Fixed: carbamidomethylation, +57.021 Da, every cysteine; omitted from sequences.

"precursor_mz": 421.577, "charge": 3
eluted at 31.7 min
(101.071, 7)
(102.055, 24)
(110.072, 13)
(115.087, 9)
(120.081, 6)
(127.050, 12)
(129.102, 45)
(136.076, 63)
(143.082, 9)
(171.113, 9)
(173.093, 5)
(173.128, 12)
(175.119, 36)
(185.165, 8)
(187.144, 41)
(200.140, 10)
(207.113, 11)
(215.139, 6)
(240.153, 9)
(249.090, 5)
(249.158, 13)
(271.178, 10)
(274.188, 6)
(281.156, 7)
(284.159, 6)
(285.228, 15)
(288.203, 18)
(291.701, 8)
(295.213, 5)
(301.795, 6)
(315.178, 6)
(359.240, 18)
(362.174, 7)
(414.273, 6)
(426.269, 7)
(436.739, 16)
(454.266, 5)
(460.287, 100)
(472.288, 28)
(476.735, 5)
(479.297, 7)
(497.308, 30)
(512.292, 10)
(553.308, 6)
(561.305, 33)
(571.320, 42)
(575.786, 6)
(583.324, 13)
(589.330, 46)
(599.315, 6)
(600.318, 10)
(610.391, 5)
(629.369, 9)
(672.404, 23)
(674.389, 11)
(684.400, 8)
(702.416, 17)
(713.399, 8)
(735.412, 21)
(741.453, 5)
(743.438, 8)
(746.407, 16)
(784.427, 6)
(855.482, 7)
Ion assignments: 175.119 [y1 +R], 288.203 [y2 +L], 359.240 [y3 +A], 460.287 [y4 +T], 589.330 [y5 +E], 702.416 [y6 +I], 200.140 [b2 +AK], 414.273 [b4 +LT], 561.305 [b5 +M(+15.99)], 281.156 [b5++], 674.389 [b6 +I], 271.178 [y2-NH3], 571.320 [y5-H2O], 684.400 [y6-H2O], 295.213 [b3-H2O], 497.308 [b5-CH4SO], 610.391 [b6-CH4SO], 285.228 [a3], 362.174 [internal LTM(+15.99)], 102.055 [imm. E]
Best match: AKLTM(+15.99)IETALR [0.99]
Molecular formula: C54H99N15O17S
Calculated mass: 1261.7064 Da
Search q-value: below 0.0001
Source protein: NADP-dependent oxidoreductase domain-containing protein (SMACR_09251, A0A8S8ZJJ8)
Protein positions: 297-307
Protein's organism: Sordaria macrospora
Measured neutral mass: 1261.709 Da
Order taken from the database: A1-K2, L3-T4

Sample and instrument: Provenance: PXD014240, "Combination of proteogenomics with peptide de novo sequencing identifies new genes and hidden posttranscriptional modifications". The sample under study is from Sordaria macrospora. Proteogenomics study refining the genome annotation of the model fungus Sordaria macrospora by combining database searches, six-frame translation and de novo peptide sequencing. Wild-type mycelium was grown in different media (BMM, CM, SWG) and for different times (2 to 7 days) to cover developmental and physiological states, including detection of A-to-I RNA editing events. Sample conditions: strain: R19027 (wild type); genotype: wild type; genome: PRJNA391581; material: mycelium; time: 7 days; medium: BMM liquid medium; method: trypsin digestion, pH 8. Proteins were subjected to digestion with trypsin.